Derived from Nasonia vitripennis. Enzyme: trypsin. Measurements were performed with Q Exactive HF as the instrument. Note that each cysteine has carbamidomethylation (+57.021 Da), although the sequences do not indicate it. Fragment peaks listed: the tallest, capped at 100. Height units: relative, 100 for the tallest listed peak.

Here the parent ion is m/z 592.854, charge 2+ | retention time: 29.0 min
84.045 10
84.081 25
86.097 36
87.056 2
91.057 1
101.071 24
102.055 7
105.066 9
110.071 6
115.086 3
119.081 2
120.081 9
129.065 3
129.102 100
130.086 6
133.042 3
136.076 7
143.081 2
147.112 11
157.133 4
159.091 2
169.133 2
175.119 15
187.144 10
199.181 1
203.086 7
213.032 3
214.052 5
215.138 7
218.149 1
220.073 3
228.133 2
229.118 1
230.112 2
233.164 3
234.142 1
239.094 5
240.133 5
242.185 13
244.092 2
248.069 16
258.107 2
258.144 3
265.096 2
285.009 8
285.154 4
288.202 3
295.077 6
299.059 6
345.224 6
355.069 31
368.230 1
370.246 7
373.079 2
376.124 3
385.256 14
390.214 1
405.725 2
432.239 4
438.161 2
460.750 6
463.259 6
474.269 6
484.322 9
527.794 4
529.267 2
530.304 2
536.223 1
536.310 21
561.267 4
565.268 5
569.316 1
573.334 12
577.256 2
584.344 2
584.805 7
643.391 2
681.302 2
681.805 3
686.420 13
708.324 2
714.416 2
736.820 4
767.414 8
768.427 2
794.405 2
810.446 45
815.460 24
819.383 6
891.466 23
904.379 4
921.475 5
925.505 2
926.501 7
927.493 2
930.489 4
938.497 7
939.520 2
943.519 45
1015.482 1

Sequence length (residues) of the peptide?
It has 10 residues.

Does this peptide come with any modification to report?
No.

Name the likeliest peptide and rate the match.
1. IKQEIVEAVR (99%)

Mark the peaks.
84.045 (immonium E-H2O), 84.081 (immonium K-NH3), 86.097 (immonium L/I), 101.071 (immonium Q), 102.055 (immonium E), 175.119 (y1), 242.185 (b2), 345.224 (y3), 370.246 (b3), 463.259 (y8-H2O++), 474.269 (y4), 527.794 (y9-NH3++), 536.310 (y9++), 573.334 (y5), 584.344 (parent-NH3++), 686.420 (y6), 815.460 (y7), 925.505 (y8-H2O), 926.501 (y8-NH3), 943.519 (y8)
Likely co-fragmented peptide: SCQPNDVPLR (2+, m/z 593.29): 248.069 (b2), 288.202 (y2), 385.256 (y3), 484.322 (y4), 810.446 (y7), 938.497 (y8)